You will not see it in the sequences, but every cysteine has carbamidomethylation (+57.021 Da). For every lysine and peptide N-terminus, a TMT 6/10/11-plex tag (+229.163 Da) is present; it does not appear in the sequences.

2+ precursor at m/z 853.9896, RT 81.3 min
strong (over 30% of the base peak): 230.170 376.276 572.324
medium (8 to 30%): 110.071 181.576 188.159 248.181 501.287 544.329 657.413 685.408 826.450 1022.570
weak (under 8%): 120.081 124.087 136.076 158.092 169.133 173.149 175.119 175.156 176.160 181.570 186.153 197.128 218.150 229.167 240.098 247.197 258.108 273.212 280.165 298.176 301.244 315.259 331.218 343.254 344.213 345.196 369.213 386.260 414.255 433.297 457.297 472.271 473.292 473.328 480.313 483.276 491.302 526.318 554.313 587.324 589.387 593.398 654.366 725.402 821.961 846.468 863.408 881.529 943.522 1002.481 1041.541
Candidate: PSSALPVTAYDK
Match probability: 99%
Elemental formula: C72[13C]8H129N15[15N]2O23; Monoisotopic mass: 1705.9656 Da; Mass error: -0.6 ppm; Explained intensity: 64%; Cleavages seen: 9 of 11; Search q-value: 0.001; Protein match: ADP-ribosylation factor-binding protein GGA3 (Gga3, Q8BMI3); Protein positions: 588-599; Precursor neutral mass: 1705.965 Da
Peaks accounted for: {"376.276": "y1", "491.302": "y2", "654.366": "y3", "725.402": "y4", "826.450": "y5", "1022.570": "y7", "414.255": "b2", "501.287": "b3", "572.324": "b4", "685.408": "b5", "881.529": "b7", "483.276": "b3-H2O", "554.313": "b4-H2O", "386.260": "a2", "473.292": "a3", "544.329": "a4", "657.413": "a5", "280.165": "internal-PVT-H2O", "298.176": "internal-PVT", "369.213": "internal-SALP", "136.076": "Y immonium", "230.170": "tag ion"}

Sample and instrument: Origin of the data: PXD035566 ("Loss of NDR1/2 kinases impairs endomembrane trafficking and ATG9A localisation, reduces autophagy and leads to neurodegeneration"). This one is from Mus musculus. Digestion was done with trypsin. How were the spectra acquired? On Orbitrap Eclipse, using HCD.